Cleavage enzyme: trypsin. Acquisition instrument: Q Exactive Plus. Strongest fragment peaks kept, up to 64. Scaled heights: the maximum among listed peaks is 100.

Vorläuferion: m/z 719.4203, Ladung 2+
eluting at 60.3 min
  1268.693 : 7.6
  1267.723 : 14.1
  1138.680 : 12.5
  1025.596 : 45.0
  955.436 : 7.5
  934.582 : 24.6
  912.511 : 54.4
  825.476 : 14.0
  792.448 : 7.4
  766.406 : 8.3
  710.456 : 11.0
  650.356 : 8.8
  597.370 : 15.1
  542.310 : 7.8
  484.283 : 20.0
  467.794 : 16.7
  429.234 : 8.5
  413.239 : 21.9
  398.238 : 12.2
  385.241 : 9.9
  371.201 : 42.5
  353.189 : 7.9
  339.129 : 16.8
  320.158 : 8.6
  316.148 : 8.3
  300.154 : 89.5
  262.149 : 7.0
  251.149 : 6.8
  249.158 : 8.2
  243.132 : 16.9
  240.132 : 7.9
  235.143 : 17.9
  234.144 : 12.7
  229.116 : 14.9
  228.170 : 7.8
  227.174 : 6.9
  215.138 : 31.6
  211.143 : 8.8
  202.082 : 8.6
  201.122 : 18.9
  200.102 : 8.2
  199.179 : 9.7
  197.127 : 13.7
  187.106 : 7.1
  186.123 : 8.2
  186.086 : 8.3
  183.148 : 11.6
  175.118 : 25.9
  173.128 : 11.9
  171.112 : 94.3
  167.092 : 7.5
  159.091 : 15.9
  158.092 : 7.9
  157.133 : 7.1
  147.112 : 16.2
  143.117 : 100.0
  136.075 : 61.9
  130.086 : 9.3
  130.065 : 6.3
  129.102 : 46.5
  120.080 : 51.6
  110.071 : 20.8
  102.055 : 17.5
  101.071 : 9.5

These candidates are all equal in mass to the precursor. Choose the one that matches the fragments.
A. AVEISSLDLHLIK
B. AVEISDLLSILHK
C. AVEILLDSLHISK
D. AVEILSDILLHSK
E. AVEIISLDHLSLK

Option D, AVEILSDILLHSK. Counting the matched b and y ions gives 7 for A, 9 for B, 11 for C, 14 for D and 10 for E.

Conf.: near certain, 99%
What each peak is: 143.117 (a2), 171.112 (b2), 300.154 (b3), 912.511 (y8), 129.102 (y1-H2O), 1025.596 (y9), 371.201 (y3), 215.138 (EI-CO internal), 413.239 (b4), 110.071 (imm. H), 484.283 (y4), 201.122 (LS internal), 102.055 (imm. E), 243.132 (EI internal), 147.112 (y1), 597.370 (y5), 229.116 (VE internal), 1267.723 (y11), 825.476 (y7), 234.144 (y2), 1138.680 (y10), 173.128 (LS-CO internal), 710.456 (y6), 385.241 (a4), 199.179 (IL-CO internal), 130.086 (y1-NH3), 429.234 (ILSD internal), 316.148 (LSD internal), 353.189 (y3-H2O), 227.174 (IL internal), 251.149 (LH internal)